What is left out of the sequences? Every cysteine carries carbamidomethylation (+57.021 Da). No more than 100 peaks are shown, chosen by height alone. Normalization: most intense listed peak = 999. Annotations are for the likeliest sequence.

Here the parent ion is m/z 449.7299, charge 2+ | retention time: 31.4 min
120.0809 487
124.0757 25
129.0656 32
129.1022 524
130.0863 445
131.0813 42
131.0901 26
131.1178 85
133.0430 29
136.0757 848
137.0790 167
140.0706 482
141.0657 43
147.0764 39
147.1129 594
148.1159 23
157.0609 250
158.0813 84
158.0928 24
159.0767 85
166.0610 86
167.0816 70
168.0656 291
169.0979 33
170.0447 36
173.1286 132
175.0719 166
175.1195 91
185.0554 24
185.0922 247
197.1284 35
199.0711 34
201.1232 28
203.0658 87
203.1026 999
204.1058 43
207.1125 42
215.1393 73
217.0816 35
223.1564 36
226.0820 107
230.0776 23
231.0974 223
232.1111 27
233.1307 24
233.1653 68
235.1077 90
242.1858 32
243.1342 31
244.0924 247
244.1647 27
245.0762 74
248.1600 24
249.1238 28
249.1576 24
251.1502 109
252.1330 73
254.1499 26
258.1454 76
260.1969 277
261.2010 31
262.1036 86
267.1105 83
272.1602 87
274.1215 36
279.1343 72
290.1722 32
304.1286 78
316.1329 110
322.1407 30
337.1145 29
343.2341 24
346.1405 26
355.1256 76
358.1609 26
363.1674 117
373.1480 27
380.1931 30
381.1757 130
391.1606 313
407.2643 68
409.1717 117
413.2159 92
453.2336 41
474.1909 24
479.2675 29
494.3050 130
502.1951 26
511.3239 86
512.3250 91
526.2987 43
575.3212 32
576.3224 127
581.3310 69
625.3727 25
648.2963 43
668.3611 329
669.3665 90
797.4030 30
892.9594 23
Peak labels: imm(F) at 120.08, y(1)-H2O at 129.10, y(1)-NH3 at 130.09, y(1)-NH3 isotope at 131.09, y(1) at 147.11, y(1) isotope at 148.12, a(2) at 203.10, a(2) isotope at 204.11, b(2) at 231.10, y(2)-H2O at 242.19, int SSS-H2O at 244.09, y(2) at 260.20, y(2) isotope at 261.20, int SSS at 262.10, int SSF-H2O at 304.13, int SSF at 322.14, y(3) at 407.26, int SSSF at 409.17, y(5) at 581.33, y(6) at 668.36, y(6) isotope at 669.37, y(7) at 797.40
Possible peptides:
* TESSSFIK 0.99
Modified residues: none
Monoisotopic mass: 897.4444 Da
Intensity explained: 42%
Bonds covered: 6 of 7
Precursor neutral mass: 897.445 Da
Stretches of unproven order: none

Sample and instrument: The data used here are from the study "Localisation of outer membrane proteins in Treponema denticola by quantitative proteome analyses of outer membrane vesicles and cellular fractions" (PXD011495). The analysed material came from Treponema denticola ATCC 35405. Recorded for this sample: strain: ATCC 35405. The proteins underwent trypsin digestion. Data were collected on Q Exactive.